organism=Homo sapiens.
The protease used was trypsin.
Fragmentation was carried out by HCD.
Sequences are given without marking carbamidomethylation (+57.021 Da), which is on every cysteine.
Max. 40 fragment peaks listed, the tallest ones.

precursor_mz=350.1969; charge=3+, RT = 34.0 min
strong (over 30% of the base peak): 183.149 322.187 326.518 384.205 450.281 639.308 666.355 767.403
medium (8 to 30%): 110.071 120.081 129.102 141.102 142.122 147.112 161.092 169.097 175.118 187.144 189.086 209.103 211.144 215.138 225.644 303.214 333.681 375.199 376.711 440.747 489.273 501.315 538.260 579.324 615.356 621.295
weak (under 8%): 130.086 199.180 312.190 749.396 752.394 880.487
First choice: APITSEFRK
ID confidence: near certain, 99%
Matched intensity: 80%
Taxon: Homo sapiens
Measured neutral mass: 1047.569 Da
Assignments: imm F (120.081), y1-H2O (129.102), y1-NH3 (130.086), a2 (141.102), y1 (147.112), int(TS-CO) (161.092), b2 (169.097), int(PI-CO) (183.149), int(IT-CO) (187.144), int(TS) (189.086), int(PI) (211.144), int(IT) (215.138), y3(2+) (225.644), y2 (303.214), int(PIT) (312.190), y8(3+) (326.518), y5(2+) (333.681), y6-H2O(2+) (375.199), y6(2+) (384.205), y7(2+) (440.747), y3 (450.281), y8(2+) (489.273), y4 (579.324), y5 (666.355), y6-H2O (749.396), y6 (767.403), y7 (880.487)